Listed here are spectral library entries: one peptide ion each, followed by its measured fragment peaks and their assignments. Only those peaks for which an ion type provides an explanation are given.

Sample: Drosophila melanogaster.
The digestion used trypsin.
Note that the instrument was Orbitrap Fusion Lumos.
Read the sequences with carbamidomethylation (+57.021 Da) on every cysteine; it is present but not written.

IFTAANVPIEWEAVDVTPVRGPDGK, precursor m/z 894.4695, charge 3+
2320.183,10% [y22+]  2178.104,20% [y20+]  2064.076,13% [y19+]  1965.006,100% [y18+]  1947.017,4% [y18-H2O+]  1625.828,3% [y15+]  1439.746,3% [y14+]  1310.693,7% [y13+]
1239.650,5% [y12+]  1211.106,9% [y23++]  1140.585,12% [y11+]  1125.067,10% [y21++]  1025.571,7% [y10+]  1008.554,2% [y10-NH3+]  983.004,5% [y18++]  926.501,6% [y9+]
909.508,3% [b9-H2O+]  888.453,2% [parent-H2O+++]  717.394,2% [b7+]  699.374,3% [b7-H2O+]  415.231,2% [b4-H2O+]  362.206,3% [b3+]  261.159,5% [b2+]  233.164,8% [a2+]
Chance of being right: 99%

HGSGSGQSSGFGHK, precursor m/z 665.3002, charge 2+
1329.587,100% [parent+]  1192.530,4% [y13+]  1183.476,5% [b13+]  1174.503,1% [y13-H2O+]  1155.487,5% [a13+]  1135.501,6% [y12+]  1048.459,2% [y11+]  1046.410,4% [b12+]
1028.414,1% [b12-H2O+]  989.392,2% [b11+]  904.430,1% [y9+]  719.337,1% [y7+]  282.119,1% [b3+]  195.087,5% [b2+]
Chance of being right: 99%

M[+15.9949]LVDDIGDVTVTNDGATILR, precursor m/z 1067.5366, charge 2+
1873.960,9% [y18+]  1774.869,57% [y17+]  1659.844,16% [y16+]  1544.818,22% [y15+]  1431.736,100% [y14+]  1374.703,14% [y13+]  1259.680,19% [y12+]  1160.620,80% [y11+]
1059.555,22% [y10+]  960.510,39% [y9+]  859.444,13% [y8+]  703.339,11% [b6+]  630.389,13% [y6+]  590.251,18% [b5+]  475.226,5% [b4+]  360.195,21% [b3+]
261.126,18% [b2+]  233.131,9% [a2+]
Chance of being right: 99%